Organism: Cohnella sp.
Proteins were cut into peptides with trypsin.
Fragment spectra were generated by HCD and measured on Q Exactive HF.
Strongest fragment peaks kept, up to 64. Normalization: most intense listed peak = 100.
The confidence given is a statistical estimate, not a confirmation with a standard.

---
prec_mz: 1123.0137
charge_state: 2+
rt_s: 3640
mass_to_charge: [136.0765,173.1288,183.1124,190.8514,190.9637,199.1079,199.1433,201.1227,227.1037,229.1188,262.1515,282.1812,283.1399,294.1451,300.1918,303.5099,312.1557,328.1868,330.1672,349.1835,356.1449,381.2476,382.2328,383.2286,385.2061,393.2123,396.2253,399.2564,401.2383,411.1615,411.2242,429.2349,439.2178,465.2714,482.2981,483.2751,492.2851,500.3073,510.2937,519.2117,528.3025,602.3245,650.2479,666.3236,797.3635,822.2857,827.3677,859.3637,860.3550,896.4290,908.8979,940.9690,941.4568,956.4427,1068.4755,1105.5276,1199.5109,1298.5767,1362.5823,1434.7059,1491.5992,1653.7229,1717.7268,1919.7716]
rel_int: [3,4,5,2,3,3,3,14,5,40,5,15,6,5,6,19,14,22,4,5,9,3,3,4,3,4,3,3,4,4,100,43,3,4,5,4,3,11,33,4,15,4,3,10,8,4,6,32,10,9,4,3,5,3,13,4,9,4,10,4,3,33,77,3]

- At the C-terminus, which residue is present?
  Arginine, written R.

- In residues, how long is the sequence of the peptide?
  The peptide is 20 residues long.

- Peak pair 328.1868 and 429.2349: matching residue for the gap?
  Here the gap is 101.0481, a match for threonine (T) with its residue mass of 101.0477.

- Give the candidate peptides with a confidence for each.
  * VEVTVPEEYMGDVMGM(+15.99)LSSR: 98%

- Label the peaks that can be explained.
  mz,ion
262.1515,y2 +SR
349.1835,y3 +S
666.3236,y6 +GM(+15.99)L
797.3635,y7 +M
896.4290,y8 +V
1068.4755,y10 +GD
1199.5109,y11 +M
1362.5823,y12 +Y
1717.7268,y15 +PEE
859.3637,y15++
908.8979,y16++ +V
229.1188,b2 +VE
328.1868,b3 +V
429.2349,b4 +T
528.3025,b5 +V
602.3245,y6-CH4SO
1653.7229,y15-CH4SO
827.3677,y15-CH4SO++
411.2242,b4-H2O
510.2937,b5-H2O
201.1227,a2
300.1918,a3
401.2383,a4
500.3073,a5
199.1079,int PE-CO
227.1037,int PE
312.1557,int EVT-H2O
330.1672,int EVT
356.1449,int PEE
519.2117,int PEEY
650.2479,int PEEYM
136.0765,Imm-Y

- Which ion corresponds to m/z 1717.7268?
  The peak at m/z 1717.7268 is y15: the last 15 residues (PEEYMGDVMGMLSSR), charge 1+.

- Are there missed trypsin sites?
  It has none.